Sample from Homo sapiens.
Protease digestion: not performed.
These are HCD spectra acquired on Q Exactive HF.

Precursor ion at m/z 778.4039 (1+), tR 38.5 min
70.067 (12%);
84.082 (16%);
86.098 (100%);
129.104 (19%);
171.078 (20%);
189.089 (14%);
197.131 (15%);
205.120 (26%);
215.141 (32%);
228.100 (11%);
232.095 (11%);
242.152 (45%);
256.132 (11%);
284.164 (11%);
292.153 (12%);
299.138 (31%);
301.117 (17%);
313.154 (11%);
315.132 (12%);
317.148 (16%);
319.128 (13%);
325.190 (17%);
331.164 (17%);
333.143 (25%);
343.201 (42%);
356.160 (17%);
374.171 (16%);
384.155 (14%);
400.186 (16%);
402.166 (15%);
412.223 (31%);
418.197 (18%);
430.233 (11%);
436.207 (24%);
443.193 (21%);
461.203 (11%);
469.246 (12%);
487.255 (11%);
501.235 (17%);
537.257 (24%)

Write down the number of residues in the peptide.
The peptide is 9 residues long.

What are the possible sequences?
* GAITSGSSV [firm]

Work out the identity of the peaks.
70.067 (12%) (?);
84.082 (16%) (?);
86.098 (100%) (imm. L/I);
129.104 (19%) (?);
171.078 (20%) (TS-18 internal);
189.089 (14%) (TS internal);
197.131 (15%) (IT-18 internal);
205.120 (26%) (y2);
215.141 (32%) (IT internal);
228.100 (11%) (?);
232.095 (11%) (SGS internal);
242.152 (45%) (b3);
256.132 (11%) (?);
284.164 (11%) (?);
292.153 (12%) (y3);
299.138 (31%) (?);
301.117 (17%) (?);
313.154 (11%) (?);
315.132 (12%) (?);
317.148 (16%) (?);
319.128 (13%) (SGSS internal);
325.190 (17%) (b4-18);
331.164 (17%) (y4-18);
333.143 (25%) (TSGS internal);
343.201 (42%) (b4);
356.160 (17%) (?);
374.171 (16%) (?);
384.155 (14%) (?);
400.186 (16%) (?);
402.166 (15%) (?);
412.223 (31%) (b5-18);
418.197 (18%) (y5-18);
430.233 (11%) (b5);
436.207 (24%) (y5);
443.193 (21%) (?);
461.203 (11%) (?);
469.246 (12%) (b6-18);
487.255 (11%) (b6);
501.235 (17%) (?);
537.257 (24%) (y6)

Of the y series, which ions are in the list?
y2, y3, y5 and y6.

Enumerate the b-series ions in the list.
b3, b4, b5 and b6.